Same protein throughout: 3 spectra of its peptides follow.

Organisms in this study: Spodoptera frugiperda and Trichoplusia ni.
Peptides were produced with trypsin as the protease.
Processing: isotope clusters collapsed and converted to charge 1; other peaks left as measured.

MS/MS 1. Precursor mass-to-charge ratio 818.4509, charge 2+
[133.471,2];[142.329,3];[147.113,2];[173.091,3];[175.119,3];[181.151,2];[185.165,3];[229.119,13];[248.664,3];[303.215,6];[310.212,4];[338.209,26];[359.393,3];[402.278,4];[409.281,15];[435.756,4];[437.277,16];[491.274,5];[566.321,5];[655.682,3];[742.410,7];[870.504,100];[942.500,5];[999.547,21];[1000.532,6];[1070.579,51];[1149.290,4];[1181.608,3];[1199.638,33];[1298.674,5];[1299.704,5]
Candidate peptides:
1. [-17.0265]-QIIVEAEPEEIVRK (confidence 99%)
Assigned peaks: 147.113 is y_1, 303.215 is y_2, 402.278 is y_3, 870.504 is y_7, 435.756 is y_7^2+, 999.547 is y_8, 1070.579 is y_9, 1199.638 is y_10, 1298.674 is y_11, 338.209 is b_3, 437.277 is b_4, 566.321 is b_5, 491.274 is y_8-18^2+, 1181.608 is y_10-18, 310.212 is a_3, 409.281 is a_4, 229.119 is int(VE)

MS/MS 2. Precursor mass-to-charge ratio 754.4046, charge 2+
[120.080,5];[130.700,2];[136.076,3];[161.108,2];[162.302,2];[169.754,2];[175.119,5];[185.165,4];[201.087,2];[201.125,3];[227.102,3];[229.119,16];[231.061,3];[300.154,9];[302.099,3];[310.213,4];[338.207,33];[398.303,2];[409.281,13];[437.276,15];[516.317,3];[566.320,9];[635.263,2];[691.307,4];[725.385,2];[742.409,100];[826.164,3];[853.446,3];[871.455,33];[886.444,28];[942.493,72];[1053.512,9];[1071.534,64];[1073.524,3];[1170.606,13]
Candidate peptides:
1. [-17.0265]-QIIVEAEPEEIVR (confidence 99%)
Assigned peaks: 175.119 is y_1, 516.317 is y_4, 742.409 is y_6, 871.455 is y_7, 942.493 is y_8, 1071.534 is y_9, 1170.606 is y_10, 338.207 is b_3, 437.276 is b_4, 566.320 is b_5, 725.385 is y_6-17, 853.446 is y_7-18, 1053.512 is y_9-18, 310.213 is a_3, 409.281 is a_4, 201.087 is int(EA), 201.125 is int(VE-28), 227.102 is int(EP), 229.119 is int(VE), 300.154 is int(VEA)

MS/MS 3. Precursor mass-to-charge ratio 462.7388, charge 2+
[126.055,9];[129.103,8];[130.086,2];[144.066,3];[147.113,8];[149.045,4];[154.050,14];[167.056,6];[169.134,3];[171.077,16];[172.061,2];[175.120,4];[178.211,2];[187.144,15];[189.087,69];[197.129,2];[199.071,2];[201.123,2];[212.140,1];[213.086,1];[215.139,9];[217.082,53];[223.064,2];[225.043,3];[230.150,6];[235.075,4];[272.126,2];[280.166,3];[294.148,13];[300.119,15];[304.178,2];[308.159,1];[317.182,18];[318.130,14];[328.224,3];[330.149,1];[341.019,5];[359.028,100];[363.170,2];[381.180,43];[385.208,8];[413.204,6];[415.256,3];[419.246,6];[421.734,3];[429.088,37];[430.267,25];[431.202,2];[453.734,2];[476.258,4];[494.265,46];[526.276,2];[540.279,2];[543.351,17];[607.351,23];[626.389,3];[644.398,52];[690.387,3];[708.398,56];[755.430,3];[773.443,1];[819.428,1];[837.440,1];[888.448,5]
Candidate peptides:
1. SETLLSM[+15.9949]K (confidence 99%)
Assigned peaks: 147.113 is y_1, 294.148 is y_2, 381.180 is y_3, 494.265 is y_4, 607.351 is y_5, 304.178 is y_5^2+, 708.398 is y_6, 837.440 is y_7, 217.082 is b_2, 318.130 is b_3, 129.103 is y_1-18, 130.086 is y_1-17, 230.150 is y_2-64, 317.182 is y_3-64, 363.170 is y_3-18, 430.267 is y_4-64, 476.258 is y_4-18, 543.351 is y_5-64, 644.398 is y_6-64, 690.387 is y_6-18, 773.443 is y_7-64, 819.428 is y_7-18, 199.071 is b_2-18, 300.119 is b_3-18, 413.204 is b_4-18, 189.087 is a_2, 453.734 is precursor-18^2+, 187.144 is int(TL-28), 197.129 is int(TL-18), 201.123 is int(LS), 215.139 is int(TL), 235.075 is int(SM[+15.9949]), 328.224 is int(TLL), 415.256 is int(TLLS)

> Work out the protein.
Programmed cell death protein 4 (LOC113492296, A0A7E5VB81, Trichoplusia ni).

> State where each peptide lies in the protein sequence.
QIIVEAEPEEIVR (128-140), QIIVEAEPEEIVRK (128-141), SETLLSMK (273-280).

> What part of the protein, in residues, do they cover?
5% of the protein: 22 of 448 residues.